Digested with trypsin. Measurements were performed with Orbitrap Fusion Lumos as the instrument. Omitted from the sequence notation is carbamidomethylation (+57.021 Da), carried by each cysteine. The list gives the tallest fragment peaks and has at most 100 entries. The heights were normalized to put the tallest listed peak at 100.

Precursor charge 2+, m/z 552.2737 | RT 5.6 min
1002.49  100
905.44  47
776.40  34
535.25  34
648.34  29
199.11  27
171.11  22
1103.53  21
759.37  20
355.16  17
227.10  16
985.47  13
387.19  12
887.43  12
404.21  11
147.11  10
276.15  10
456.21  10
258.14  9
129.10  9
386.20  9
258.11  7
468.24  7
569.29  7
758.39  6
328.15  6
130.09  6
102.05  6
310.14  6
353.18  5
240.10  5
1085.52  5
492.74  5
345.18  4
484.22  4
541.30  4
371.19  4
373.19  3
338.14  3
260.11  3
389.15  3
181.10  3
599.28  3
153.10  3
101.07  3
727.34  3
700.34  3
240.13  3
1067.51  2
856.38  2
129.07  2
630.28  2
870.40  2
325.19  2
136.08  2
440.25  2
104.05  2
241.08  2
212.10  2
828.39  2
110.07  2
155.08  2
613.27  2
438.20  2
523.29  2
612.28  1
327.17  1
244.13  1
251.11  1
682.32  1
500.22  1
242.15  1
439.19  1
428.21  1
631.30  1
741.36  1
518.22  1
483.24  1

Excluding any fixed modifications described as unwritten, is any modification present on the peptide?
No, none to report.

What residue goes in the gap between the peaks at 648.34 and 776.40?
With a residue mass of 128.06, glutamine (Q) matches the gap of 128.06.

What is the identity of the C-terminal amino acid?
Residue: lysine (K).

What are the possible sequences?
1. TPEQIMQEK (0.99)

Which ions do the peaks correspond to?
101.07	imm(Q)
102.05	imm(E)
104.05	imm(M)
129.10	y1-H2O
130.09	y1-NH3
147.11	y1
171.11	a2
181.10	b2-H2O
199.11	b2
227.10	int. PE
240.10	int. EQ-H2O
242.15	int. QI
258.11	int. EQ
258.14	y2-H2O
260.11	int. MQ
276.15	y2
310.14	b3-H2O
328.15	b3
353.18	int. EQI-H2O
355.16	int. PEQ
371.19	int. EQI
373.19	int. QIM
386.20	y3-H2O
387.19	y3-NH3
389.15	int. MQE
404.21	y3
428.21	a4
438.20	b4-H2O
456.21	b4
468.24	int. PEQI
492.74	y8-H2O 2+
518.22	y4-NH3
535.25	y4
541.30	a5
569.29	b5
599.28	int. PEQIM
648.34	y5
682.32	b6-H2O
700.34	b6
727.34	int. PEQIMQ
758.39	y6-H2O
759.37	y6-NH3
776.40	y6
828.39	b7
887.43	y7-H2O
905.44	y7
985.47	y8-NH3
1002.49	y8

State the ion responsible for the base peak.
The ion y8 gives the peak at m/z 1002.49; it corresponds to the last 8 residues (PEQIMQEK), charge 1+.

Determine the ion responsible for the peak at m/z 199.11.
You are looking at b2 at m/z 199.11, which corresponds to the first 2 residues (TP), charge 1+.

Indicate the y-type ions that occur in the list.
y1, y2, y3, y4, y5, y6, y7 and y8.